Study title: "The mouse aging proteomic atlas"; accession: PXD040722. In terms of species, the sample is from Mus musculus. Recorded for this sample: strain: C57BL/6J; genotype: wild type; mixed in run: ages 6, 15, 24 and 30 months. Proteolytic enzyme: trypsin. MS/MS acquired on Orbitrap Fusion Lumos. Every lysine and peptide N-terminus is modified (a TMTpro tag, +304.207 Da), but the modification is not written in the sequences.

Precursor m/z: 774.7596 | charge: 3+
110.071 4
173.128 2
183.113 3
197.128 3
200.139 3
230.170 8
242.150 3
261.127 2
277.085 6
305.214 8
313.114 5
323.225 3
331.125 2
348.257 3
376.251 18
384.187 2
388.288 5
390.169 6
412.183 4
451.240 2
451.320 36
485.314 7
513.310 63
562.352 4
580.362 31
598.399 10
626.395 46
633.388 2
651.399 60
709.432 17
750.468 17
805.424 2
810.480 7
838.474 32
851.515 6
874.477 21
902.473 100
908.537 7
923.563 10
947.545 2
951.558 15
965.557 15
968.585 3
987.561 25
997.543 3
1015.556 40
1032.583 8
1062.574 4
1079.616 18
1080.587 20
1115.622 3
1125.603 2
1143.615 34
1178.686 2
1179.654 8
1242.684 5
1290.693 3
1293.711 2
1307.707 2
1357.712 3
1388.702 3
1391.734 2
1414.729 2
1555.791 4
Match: AHLM[+15.9949]EIQVN[+0.9840]GGTVAEK
Reliability: firm
Modified residues: oxidation on M4 and deamidation on N9
Backbone bonds with an ion: 14 of 15
From protein: Large ribosomal subunit protein uL3 (Rpl3, P27659)
Location: 178-193
Protein's organism: Mus musculus
Order not shown by the fragments: M4-E5
Labelled peaks: b5 at 902.473; b2 at 513.310; y3 at 651.399; b3 at 626.395; b6 at 1015.556; y1 at 451.320; b7 at 1143.615; b5-CH4SO at 838.474; y2 at 580.362; a6 at 987.561; a5 at 874.477; y8 at 1080.587; b1 at 376.251; b7-CH4SO at 1079.616; b4-CH4SO at 709.432; y4 at 750.468; y7 at 965.557; b6-CH4SO at 951.558; a3 at 598.399; whole tag at 305.214; y9 at 1179.654; y6 at 908.537; a2 at 485.314; int(LM[+15.9949]E) at 390.169; int(M[+15.9949]E) at 277.085; y5 at 851.515; b8 at 1242.684; y8-H2O at 1062.574; imm(H) at 110.071; y2-H2O at 562.352; b6-H2O at 997.543; b9 at 1357.712; a1 at 348.257; y10-NH3 at 1290.693; int(IQ) at 242.150; a7 at 1115.622; b8-CH4SO at 1178.686; b7-H2O at 1125.603; y7-H2O at 947.545; b9-CH4SO at 1293.711; y10 at 1307.707; y3-H2O at 633.388; int(N[+0.9840]GGT) at 331.125; int(LM[+15.9949]) at 261.127; b10 at 1414.729